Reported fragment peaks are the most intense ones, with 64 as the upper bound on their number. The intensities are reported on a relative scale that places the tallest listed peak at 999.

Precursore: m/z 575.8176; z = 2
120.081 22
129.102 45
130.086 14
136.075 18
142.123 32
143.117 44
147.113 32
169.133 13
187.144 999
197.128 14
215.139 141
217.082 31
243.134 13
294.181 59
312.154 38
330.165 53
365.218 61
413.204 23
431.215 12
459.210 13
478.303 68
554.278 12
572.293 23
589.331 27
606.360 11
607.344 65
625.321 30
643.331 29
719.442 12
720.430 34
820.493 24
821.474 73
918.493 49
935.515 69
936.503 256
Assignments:
120.081 immonium F
129.102 y1-H2O+
130.086 y1-NH3+
147.113 y1+
187.144 a2+
197.128 b2-H2O+
215.139 b2+
217.082 internal DT
243.134 internal IQ[Deamidated]
294.181 y2+
312.154 b3-H2O+
330.165 b3+
365.218 y3+
413.204 b4-H2O+
431.215 b4+
459.210 internal DTIQ[Deamidated]
478.303 y4+
607.344 y5+
720.430 y6+
821.474 y7+
918.493 y8-H2O+
936.503 y8+
Candidates, best first:
1) TLDTIQ[Deamidated]LAFK	99%
Modifications: deamidation on Q6
Explained intensity: 86%
Source protein: Lysophosphatidylcholine acyltransferase 1 (LPCAT1, Q8NF37)
Protein's organism: Homo sapiens
Neutral mass: 1149.621 Da
Order not shown by the fragments: T1-L2

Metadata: Sample species: Homo sapiens. The peptides come from proteins digested with trypsin. The peptide ions were fragmented by HCD.